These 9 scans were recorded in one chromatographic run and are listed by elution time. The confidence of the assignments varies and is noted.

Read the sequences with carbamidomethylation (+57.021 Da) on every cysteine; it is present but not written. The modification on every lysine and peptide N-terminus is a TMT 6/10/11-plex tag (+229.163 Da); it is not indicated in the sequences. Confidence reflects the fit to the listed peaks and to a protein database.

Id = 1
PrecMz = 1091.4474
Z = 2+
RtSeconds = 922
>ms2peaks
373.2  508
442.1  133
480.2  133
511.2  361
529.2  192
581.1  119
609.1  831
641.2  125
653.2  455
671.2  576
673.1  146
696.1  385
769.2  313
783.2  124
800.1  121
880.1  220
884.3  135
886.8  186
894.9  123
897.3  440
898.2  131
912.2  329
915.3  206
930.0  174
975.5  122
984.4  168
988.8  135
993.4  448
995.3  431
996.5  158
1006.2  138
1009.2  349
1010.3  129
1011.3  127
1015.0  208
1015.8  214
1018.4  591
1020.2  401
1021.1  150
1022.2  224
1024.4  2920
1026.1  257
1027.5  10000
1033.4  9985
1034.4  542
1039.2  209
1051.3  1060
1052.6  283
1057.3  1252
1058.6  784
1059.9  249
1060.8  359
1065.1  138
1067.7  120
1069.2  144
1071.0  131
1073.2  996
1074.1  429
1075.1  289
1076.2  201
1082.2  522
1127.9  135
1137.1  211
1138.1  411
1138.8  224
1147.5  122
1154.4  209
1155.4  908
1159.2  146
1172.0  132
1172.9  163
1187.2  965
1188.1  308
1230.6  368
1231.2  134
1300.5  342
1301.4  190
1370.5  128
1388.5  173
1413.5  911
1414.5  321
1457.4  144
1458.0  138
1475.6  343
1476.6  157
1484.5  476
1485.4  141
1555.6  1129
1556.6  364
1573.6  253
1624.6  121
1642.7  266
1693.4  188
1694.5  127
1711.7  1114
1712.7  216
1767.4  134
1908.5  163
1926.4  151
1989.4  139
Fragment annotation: 373.2 y3 +PTR | 769.2 y7 | 995.3 y9 +PE | 1155.4 y10 +C | 1573.6 y14 | 609.1 b3 +SYE | 696.1 b4 +S | 912.2 b6 +SE | 1027.5 b7 +D | 1187.2 b8 +C | 1413.5 b10 +PE | 1484.5 b11 +A | 1555.6 b12 +A | 1642.7 b13 +S | 442.1 y4-98 | 529.2 y5-98 | 671.2 y7-98 | 897.3 y9-98 | 1057.3 y10-98 | 1301.4 y12-98 | 1388.5 y13-98 | 1475.6 y14-98 | 1711.7 b14-98 | 898.2 y9-98 iso1 | 996.5 y9 iso1 | 1188.1 b8 iso1 | 1414.5 b10 iso1 | 1476.6 y14-98 iso1 | 1485.4 b11 iso1 | 1712.7 b14-98 iso1
Putative peptide: SYESSEDCPEAASS[Phospho]PTR
Certainty: 0.95
Mods: phosphorylation on S14; Precursor mass error: +1.4 ppm; Backbone bonds with an ion: 10 of 16

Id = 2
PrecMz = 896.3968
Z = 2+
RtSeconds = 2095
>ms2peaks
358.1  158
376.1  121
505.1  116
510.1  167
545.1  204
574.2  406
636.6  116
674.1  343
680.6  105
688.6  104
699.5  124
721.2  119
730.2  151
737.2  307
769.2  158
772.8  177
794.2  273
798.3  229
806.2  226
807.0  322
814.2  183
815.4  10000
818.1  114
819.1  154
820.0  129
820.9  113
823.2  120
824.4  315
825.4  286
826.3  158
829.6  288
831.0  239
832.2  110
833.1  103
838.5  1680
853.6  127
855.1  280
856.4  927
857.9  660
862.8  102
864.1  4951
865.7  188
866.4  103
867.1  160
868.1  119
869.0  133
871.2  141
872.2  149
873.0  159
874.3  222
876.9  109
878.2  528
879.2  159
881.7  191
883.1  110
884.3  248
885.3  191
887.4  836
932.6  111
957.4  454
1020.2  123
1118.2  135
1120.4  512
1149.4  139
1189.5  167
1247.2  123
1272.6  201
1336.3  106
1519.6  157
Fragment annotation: 545.1 y4 | 674.1 y5 +E | 957.4 y8 +GPE | 1120.4 y9 +Y | 1189.5 y10-98 | 574.2 b3-98 | 737.2 b4-98 | 794.2 b5-98 | 874.3 b5-18 | 1149.4 b8-98 | 1519.6 b11-98 | 807.0 a4 | 864.1 a5 | 887.4 prec-18^2+
Putative peptide: QM[Oxidation]S[Phospho]YGPEEQLER
Certainty: 0.90
Mods: oxidation on M2 and phosphorylation on S3; Precursor mass error: +2.3 ppm; Backbone bonds with an ion: 4 of 11

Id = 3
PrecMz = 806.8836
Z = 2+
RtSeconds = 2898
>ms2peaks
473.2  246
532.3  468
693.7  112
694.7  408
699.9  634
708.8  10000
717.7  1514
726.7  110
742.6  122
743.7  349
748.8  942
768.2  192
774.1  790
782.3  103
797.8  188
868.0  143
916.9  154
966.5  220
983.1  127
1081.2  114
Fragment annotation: 532.3 y2 +RK | 473.2 y5^2+ +S[Phospho]MD | 966.5 b6
Putative peptide: AS[Phospho]LSS[Phospho]MDRK
Certainty: 0.45
Runners-up: ASLS[Phospho]S[Phospho]MDRK (prob. 0.30); AS[Phospho]LS[Phospho]SMDRK (prob. 0.10)
Same sequence; the site is what is uncertain.

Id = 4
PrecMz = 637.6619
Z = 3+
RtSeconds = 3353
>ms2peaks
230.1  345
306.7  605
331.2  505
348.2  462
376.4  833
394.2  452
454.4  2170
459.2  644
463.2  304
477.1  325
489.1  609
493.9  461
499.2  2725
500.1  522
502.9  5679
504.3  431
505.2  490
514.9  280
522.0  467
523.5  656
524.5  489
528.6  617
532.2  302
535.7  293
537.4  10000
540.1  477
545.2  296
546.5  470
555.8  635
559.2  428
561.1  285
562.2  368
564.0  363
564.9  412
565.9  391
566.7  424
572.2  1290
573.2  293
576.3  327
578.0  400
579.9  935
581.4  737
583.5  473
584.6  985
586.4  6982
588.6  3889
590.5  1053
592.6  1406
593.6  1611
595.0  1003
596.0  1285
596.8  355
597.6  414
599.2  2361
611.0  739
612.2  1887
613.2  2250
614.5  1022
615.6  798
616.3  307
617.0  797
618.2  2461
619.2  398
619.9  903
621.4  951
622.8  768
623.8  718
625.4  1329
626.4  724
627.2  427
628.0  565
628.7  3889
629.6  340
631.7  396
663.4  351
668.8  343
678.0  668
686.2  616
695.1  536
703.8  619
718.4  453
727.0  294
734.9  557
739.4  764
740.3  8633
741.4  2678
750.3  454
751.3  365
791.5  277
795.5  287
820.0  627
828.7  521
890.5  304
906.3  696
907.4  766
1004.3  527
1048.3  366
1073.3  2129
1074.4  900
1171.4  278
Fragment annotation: 459.2 y4 | 596.0 y5 +H | 907.4 y8 +PDV | 454.4 y8^2+ | 1171.4 y10 +PS[Phospho] | 586.4 y10^2+ | 331.2 b1 +T | 499.2 b3 +PA | 612.2 b4 +L | 740.3 b5 +Q | 1004.3 b7 +PS[Phospho] | 502.9 b7^2+ | 678.0 b11-98^2+ | 734.9 b12-98^2+ | 820.0 b14-98^2+ | 537.4 y10-98^2+ or y9^2+ | 500.1 b3 iso1 | 741.4 b5 iso1
Putative peptide: TPALQPS[Phospho]PDVHNGLR
Certainty: 0.99
Mods: phosphorylation on S7; Precursor mass error: +1.3 ppm; Backbone bonds with an ion: 7 of 14

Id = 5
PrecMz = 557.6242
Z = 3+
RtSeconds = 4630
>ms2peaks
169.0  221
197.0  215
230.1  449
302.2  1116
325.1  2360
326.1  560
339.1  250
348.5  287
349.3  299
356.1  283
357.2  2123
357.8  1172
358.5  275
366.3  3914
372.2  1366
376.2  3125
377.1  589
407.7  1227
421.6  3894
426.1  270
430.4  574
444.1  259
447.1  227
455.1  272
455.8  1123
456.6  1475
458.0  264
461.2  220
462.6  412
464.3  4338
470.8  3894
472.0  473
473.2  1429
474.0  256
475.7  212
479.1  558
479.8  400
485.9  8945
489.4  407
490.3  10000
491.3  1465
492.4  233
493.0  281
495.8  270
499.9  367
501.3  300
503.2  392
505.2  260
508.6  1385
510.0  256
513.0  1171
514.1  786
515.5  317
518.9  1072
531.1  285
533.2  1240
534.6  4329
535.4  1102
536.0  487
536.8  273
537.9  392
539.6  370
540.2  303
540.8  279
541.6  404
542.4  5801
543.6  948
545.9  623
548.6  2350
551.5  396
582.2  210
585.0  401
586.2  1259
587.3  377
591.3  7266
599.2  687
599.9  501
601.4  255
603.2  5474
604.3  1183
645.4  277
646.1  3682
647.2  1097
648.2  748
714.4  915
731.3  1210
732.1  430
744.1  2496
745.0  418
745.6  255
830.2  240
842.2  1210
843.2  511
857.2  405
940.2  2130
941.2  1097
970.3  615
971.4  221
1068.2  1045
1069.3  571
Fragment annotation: 376.2 y1 +K | 490.3 y2 +N | 603.2 y3 +L | 302.2 y3^2+ | 731.3 y4 +Q | 366.3 y4^2+ | 464.3 y6^2+ +PV | 744.1 b4 | 940.2 b6 +PV | 470.8 b6^2+ | 1068.2 b7 +Q | 534.6 b7^2+ | 591.3 b8^2+ +L | 473.2 y2-17 | 586.2 y3-17 | 646.1 b4-98 | 372.2 b5-98^2+ | 842.2 b6-98 | 970.3 b7-98 | 485.9 b7-98^2+ | 542.4 b8-98^2+ | 421.6 b6-98^2+ or b5^2+ | 377.1 y1 iso1 | 491.3 y2 iso1 | 587.3 y3-17 iso1 | 604.3 y3 iso1 | 647.2 b4-98 iso1 | 732.1 y4 iso1 | 745.0 b4 iso1 | 843.2 b6-98 iso1 | 941.2 b6 iso1 | 971.4 b7-98 iso1 | 1069.3 b7 iso1
Putative peptide: S[Phospho]ESMPVQLNK
Certainty: 0.60
Runners-up: SES[Phospho]MPVQLNK (prob. 0.40)
Same sequence; the site is what is uncertain.

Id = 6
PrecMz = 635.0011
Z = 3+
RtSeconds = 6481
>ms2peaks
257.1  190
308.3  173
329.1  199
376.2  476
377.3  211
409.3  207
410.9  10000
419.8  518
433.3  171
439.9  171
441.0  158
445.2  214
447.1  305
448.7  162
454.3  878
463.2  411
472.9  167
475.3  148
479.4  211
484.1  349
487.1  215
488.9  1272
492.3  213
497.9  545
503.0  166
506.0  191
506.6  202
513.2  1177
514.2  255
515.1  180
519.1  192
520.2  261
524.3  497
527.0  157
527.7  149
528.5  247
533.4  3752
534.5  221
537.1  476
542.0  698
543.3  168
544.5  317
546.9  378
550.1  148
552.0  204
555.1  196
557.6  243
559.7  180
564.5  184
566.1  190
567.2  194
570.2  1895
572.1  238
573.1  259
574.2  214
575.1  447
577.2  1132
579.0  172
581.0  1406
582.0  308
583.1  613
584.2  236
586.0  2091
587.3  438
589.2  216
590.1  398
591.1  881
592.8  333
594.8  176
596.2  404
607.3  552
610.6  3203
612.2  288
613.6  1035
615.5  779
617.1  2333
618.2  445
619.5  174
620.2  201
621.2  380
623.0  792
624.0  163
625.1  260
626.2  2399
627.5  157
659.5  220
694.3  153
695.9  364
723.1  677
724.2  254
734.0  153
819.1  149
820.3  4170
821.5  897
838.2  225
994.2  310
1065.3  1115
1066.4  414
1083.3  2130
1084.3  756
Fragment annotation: 513.2 y5 | 626.2 y6 +L | 820.3 y8 +PP | 410.9 y8^2+ | 573.1 y11^2+ +S[Phospho]SA | 1083.3 b8 | 591.1 b9^2+ +P | 1065.3 b8-18 | 533.4 b8-18^2+ | 514.2 y5 iso1 | 821.5 y8 iso1 | 1084.3 b8 iso1
Putative peptide: NLSLTS[Phospho]SAPPLPSPGR
Certainty: 0.35
Runners-up: NLSLT[Phospho]SSAPPLPSPGR (prob. 0.30); NLS[Phospho]LTSSAPPLPSPGR (prob. 0.25); NLSLTSS[Phospho]APPLPSPGR (prob. 0.05)
Same sequence; the site is what is uncertain.

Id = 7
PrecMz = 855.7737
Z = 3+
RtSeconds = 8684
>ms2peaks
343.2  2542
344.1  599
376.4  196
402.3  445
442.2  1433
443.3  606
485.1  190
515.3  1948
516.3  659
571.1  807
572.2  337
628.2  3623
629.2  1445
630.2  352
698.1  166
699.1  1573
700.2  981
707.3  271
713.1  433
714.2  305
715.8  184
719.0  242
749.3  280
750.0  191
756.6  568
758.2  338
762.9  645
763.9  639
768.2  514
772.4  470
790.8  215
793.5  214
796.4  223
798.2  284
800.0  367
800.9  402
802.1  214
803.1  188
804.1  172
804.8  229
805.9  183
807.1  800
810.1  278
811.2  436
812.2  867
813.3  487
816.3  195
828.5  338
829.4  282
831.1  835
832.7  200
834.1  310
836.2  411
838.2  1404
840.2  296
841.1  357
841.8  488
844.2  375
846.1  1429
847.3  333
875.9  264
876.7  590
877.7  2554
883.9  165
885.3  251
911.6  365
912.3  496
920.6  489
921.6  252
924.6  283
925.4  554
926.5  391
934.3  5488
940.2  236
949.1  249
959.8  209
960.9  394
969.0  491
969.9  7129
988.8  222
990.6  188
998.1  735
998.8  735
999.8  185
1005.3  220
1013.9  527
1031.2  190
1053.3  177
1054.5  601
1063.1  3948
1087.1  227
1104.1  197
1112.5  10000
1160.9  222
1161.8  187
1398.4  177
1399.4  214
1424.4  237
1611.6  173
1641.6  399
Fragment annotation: 343.2 y3 +PAR | 442.2 y4 +V | 571.1 y5 +E | 628.2 y6 +G | 699.1 y7 +A | 1054.5 y10 +ELL | 811.2 y15^2+ | 402.3 b2 +TA | 515.3 b3 +L | 934.3 b16^2+ | 969.9 b17^2+ +A | 998.1 b18^2+ +G | 1112.5 b20^2+ +EV | 719.0 y14-98^2+ | 846.1 y16-18^2+ | 707.3 b13-98^2+ | 828.5 b15-98^2+ | 920.6 b17-98^2+ | 949.1 b18-98^2+ | 877.7 b15^2+ or y18-98^2+ | 516.3 b3 iso1 | 572.2 y5 iso1 | 629.2 y6 iso1
Putative peptide: TALPTSGSST[Phospho]GELELLAGEVPAR
Certainty: 0.85
Runners-up: TALPTSGSS[Phospho]TGELELLAGEVPAR (prob. 0.05)
Same sequence; the site is what is uncertain.
Mods: phosphorylation on T10; Precursor mass error: +2.1 ppm; Backbone bonds with an ion: 9 of 22

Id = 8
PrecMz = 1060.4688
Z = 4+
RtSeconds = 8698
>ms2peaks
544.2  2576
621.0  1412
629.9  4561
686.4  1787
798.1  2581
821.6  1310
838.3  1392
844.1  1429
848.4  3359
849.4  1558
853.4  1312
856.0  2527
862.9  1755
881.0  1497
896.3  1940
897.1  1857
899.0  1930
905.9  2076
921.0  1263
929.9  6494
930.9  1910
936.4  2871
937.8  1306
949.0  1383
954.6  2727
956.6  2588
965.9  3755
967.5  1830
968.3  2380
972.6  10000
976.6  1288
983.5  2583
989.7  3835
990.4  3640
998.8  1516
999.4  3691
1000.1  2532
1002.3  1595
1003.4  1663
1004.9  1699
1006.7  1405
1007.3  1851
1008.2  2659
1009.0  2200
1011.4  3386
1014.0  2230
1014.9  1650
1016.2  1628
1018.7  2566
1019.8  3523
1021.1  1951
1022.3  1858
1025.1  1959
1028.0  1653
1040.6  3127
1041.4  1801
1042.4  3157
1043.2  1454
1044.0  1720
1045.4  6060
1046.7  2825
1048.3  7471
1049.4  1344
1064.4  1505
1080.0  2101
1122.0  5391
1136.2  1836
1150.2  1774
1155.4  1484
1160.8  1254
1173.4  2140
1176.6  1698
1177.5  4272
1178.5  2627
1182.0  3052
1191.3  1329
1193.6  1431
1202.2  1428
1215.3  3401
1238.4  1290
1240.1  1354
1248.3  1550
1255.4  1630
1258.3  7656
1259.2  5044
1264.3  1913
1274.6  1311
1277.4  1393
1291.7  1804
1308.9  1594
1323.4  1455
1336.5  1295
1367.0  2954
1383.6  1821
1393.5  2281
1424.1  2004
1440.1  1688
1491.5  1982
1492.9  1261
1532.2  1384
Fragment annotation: 544.2 y5 | 798.1 y7 +SS[Phospho] | 1258.3 y11 | 629.9 y11^2+ | 929.9 y17^2+ | 965.9 y18^2+ +A | 1009.0 y19^2+ +S | 1122.0 y21^2+ +EP | 1215.3 y22^2+ +W | 848.4 b6 | 1064.4 b8 +SE | 1177.5 b9 +L | 1393.5 b11 +SE | 1155.4 b19^2+ | 1182.0 b20-18^2+ | 849.4 b6 iso1 | 1178.5 b9 iso1 | 1259.2 y11 iso1
Putative peptide: VLGDAYSELSENSESWEPSAPEASSEPFDTSS[Phospho]PQSGR
Certainty: 0.70
Runners-up: VLGDAYSELSENSESWEPSAPEASSEPFDTS[Phospho]SPQSGR (prob. 0.20); VLGDAYSELSENSESWEPSAPEASSEPFDT[Phospho]SSPQSGR (prob. 0.10)
Same sequence; the site is what is uncertain.

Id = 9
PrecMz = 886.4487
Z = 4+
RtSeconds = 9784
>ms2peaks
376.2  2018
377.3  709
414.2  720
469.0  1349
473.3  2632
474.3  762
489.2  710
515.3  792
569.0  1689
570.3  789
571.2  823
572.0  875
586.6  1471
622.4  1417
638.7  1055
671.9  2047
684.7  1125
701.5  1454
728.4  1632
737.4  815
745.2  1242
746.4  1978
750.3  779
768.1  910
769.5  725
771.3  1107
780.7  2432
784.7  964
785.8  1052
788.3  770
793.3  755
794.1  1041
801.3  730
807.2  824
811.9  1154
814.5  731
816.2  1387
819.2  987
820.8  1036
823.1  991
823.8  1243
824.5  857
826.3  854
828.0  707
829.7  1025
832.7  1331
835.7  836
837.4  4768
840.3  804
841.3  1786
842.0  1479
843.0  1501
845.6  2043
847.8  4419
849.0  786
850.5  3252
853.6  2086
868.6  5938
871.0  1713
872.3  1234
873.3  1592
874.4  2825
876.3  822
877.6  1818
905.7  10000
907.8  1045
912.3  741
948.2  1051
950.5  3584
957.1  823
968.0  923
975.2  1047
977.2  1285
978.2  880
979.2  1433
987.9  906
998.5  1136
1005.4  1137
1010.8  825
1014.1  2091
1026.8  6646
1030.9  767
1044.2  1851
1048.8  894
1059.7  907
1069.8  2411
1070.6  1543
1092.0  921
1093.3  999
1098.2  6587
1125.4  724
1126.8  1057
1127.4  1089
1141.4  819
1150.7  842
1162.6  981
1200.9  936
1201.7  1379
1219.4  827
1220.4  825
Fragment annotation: 376.2 y1 +K | 872.3 y7 | 1026.8 y19^2+ | 1162.6 y22^2+ +GQS | 1150.7 b20^2+ | 414.2 b2-98 | 737.4 b5-98 | 377.3 y1 iso1
Putative peptide: TT[Phospho]PPEAAQNGQSPMAALILVADNAGGSHASK
Certainty: 0.75
Runners-up: T[Phospho]TPPEAAQNGQSPMAALILVADNAGGSHASK (prob. 0.20)
Same sequence; the site is what is uncertain.

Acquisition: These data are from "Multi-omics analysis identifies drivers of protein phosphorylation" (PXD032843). Sample organism: Mus musculus. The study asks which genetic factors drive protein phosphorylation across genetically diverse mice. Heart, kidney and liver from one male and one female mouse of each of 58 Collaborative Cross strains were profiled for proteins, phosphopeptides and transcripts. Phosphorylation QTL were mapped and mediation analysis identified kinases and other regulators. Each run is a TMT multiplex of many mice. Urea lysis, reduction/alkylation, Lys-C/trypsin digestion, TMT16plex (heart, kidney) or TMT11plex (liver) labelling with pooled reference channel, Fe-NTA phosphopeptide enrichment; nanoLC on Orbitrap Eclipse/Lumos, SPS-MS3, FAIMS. The sample: strain: Collaborative Cross strains (mixed in multiplex); material: liver; treatment: fasted 6 hours; extract: Fe-NTA phosphopeptide enrichment; multiplexed samples: male and female mice of 58 Collaborative Cross strains plus pooled reference. Proteolysis: trypsin. Fragmentation was done with CID. Low-resolution MS/MS; allow 0.5 m/z on fragment masses.